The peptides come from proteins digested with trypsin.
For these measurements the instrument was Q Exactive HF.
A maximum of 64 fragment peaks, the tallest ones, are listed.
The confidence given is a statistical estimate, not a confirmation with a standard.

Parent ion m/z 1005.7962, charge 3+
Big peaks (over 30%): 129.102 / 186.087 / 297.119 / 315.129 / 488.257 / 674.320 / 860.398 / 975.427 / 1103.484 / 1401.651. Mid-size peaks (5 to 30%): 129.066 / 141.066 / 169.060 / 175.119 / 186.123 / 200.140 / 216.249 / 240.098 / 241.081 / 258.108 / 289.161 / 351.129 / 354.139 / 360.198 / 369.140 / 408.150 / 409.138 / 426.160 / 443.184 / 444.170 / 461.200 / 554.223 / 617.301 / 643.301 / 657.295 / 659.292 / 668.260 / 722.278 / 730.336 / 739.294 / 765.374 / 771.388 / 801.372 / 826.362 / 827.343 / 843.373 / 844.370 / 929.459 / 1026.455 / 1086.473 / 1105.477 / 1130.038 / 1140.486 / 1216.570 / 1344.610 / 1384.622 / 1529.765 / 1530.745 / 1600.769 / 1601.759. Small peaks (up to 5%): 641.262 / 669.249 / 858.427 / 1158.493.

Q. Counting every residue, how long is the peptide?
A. Its length is 28 residues.

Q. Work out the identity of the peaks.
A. 129.066 = GA internal | 169.060 = b_2-H2O | 175.119 = y_1 | 186.087 = GQ internal | 186.123 = GK internal | 200.140 = AK internal | 240.098 = QE-H2O internal | 258.108 = QE internal | 289.161 = y_2 | 297.119 = b_3-H2O | 315.129 = b_3 | 360.198 = y_3 | 426.160 = b_4-H2O | 443.184 = GQEQ internal | 444.170 = b_4 | 488.257 = y_5 | 554.223 = b_5-H2O | 617.301 = y_6 | 657.295 = y_7-NH3 | 668.260 = b_6-H2O | 669.249 = b_6-NH3 | 674.320 = y_7 | 739.294 = b_7-H2O | 765.374 = y_14^2+ | 843.373 = y_8-NH3 | 860.398 = y_8 | 975.427 = y_9 | 1103.484 = y_10 | 1130.038 = y_21^2+ | 1140.486 = b_11-H2O | 1158.493 = b_11 | 1216.570 = y_11 | 1384.622 = y_13-NH3 | 1401.651 = y_13 | 1600.769 = y_15

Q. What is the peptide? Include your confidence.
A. EGQEQNASGKEQEAKGQLQDWGEGAANR
Confidence: firm, 98%
Competing matches: none close